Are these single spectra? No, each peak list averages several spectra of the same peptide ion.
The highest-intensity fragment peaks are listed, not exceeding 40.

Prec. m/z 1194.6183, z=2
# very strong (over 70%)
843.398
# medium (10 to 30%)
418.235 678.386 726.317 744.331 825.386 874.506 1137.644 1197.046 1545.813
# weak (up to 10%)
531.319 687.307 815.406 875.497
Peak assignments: 418.235 (y4), 531.319 (y5 +I), 678.386 (y6 +F), 874.506 (y8 +PV), 1545.813 (y15), 687.307 (b6), 744.331 (b7 +G), 843.398 (b8 +V), 726.317 (b7-H2O), 825.386 (b8-H2O), 815.406 (a8), 875.497 (y8 iso1)
Top hit: EVVEETGVPASSLTDPVFIGVSR
Estimated probability: 90%
Molecular formula: C105H170N26O37; Cleavages seen: 7 of 22; Stretches of unproven order: E1-T6, P9-D15, P16-V17, G20-R23

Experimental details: The material is from Zea mays. The technique used to fragment the peptides was CID.